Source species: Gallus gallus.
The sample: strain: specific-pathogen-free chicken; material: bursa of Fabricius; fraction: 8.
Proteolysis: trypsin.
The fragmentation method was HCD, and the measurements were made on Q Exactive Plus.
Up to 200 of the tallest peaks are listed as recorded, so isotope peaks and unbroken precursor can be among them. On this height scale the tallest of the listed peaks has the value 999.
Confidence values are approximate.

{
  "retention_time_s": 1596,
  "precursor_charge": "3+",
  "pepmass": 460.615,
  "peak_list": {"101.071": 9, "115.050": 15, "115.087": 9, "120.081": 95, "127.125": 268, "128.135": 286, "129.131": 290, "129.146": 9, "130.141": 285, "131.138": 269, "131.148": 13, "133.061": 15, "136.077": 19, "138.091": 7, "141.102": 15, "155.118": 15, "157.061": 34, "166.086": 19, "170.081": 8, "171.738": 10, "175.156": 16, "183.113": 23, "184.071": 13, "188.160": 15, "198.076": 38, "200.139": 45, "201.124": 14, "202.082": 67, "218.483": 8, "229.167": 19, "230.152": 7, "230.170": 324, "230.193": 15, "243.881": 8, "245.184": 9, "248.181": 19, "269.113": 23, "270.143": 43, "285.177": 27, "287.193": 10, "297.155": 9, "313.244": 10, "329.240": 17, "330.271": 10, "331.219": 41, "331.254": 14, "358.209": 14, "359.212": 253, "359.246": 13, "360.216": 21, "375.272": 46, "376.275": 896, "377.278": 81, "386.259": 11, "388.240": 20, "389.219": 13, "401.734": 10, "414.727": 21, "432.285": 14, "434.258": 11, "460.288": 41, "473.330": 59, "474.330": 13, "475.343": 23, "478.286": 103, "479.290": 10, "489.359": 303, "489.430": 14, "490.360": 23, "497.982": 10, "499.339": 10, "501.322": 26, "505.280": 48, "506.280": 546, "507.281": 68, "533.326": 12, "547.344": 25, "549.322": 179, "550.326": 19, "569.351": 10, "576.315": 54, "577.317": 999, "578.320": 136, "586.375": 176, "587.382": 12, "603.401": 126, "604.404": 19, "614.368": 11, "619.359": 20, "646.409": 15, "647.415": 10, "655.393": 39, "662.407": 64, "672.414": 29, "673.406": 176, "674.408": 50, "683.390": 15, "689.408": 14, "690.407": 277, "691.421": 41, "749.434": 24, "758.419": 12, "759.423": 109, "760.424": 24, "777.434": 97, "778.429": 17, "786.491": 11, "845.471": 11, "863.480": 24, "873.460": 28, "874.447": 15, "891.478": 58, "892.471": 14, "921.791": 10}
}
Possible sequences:
1) (tmt)-EFALSNLK(tmt) (confidence 0.99)
Modifications: a TMT 6/10/11-plex tag on the N-terminus and a TMT 6/10/11-plex tag on K8; Molecular formula: C58[13C]8H108N12[15N]2O17; Theoretical neutral mass: 1378.8226 Da; Bond coverage: 7 of 7; Taxon: Gallus gallus; Precursor neutral mass: 1378.823 Da; Order taken from the database: none
Ions assigned: [(120.081, "imm. F"), (127.125, "tag reporter"), (128.135, "tag reporter"), (129.131, "tag reporter"), (129.146, "tag reporter"), (130.141, "tag reporter"), (131.138, "tag reporter"), (131.148, "tag reporter"), (183.113, "internal LS-H2O"), (184.071, "internal SN-H2O"), (201.124, "internal LS"), (202.082, "internal SN"), (230.170, "intact tag"), (245.184, "y2^2"), (331.219, "a1"), (359.212, "b1"), (359.246, "y1-NH3"), (360.216, "b1+i"), (376.275, "y1"), (377.278, "y1+i"), (478.286, "a2"), (479.290, "a2+i"), (489.359, "y2"), (490.360, "y2+i"), (506.280, "b2"), (507.281, "b2+i"), (549.322, "a3"), (550.326, "a3+i"), (577.317, "b3"), (578.320, "b3+i"), (586.375, "y3-NH3"), (587.382, "y3-NH3+i"), (603.401, "y3"), (604.404, "y3+i"), (662.407, "a4"), (673.406, "y4-NH3"), (674.408, "y4-NH3+i"), (690.407, "b4"), (749.434, "a5"), (759.423, "b5-H2O"), (760.424, "b5-H2O+i"), (777.434, "b5"), (786.491, "y5-NH3"), (863.480, "a6"), (873.460, "b6-H2O"), (874.447, "b6-NH3"), (891.478, "b6")]